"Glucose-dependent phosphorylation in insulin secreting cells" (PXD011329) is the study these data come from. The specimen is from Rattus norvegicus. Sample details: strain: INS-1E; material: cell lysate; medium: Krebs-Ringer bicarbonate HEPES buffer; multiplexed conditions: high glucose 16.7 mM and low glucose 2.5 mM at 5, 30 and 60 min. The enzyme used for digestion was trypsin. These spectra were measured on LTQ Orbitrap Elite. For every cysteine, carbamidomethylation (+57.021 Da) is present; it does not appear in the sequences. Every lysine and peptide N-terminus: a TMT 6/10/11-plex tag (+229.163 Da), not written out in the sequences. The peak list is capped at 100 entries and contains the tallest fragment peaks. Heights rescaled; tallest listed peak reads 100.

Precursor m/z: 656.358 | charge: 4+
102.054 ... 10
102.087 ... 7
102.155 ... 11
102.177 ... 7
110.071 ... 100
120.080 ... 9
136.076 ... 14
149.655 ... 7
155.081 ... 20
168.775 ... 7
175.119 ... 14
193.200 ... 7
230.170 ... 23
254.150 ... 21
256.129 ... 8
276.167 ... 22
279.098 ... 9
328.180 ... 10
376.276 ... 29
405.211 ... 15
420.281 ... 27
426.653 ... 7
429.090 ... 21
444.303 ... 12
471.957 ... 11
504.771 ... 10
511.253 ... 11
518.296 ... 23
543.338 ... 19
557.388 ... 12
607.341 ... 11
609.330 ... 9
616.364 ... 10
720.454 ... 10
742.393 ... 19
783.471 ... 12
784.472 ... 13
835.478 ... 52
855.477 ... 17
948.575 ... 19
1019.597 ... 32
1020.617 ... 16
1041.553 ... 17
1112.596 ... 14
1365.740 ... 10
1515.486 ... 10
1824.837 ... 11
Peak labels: 175.119 is y1; 276.167 is y2; 405.211 is y3; 518.296 is y4; 328.180 is y5²⁺; 742.393 is y6; 855.477 is y7; 1041.553 is y9; 444.303 is b2; 557.388 is b3; 720.454 is b4; 835.478 is b5; 948.575 is b6; 1019.597 is b7; 155.081 is int(PG); 254.150 is int(PGV); 256.129 is int(TPG); 279.098 is int(YD); 511.253 is int(PGVAAD); 102.054 is E immonium; 110.071 is H immonium; 136.076 is Y immonium; 230.170 is intact tag
Matches:
- LTLYDIAHTPGVAADLSHIETR - 99%
Molecular formula: C114[13C]4H189N30[15N]O36; Order taken from the database: L1-T2, H8-A13, A14-D15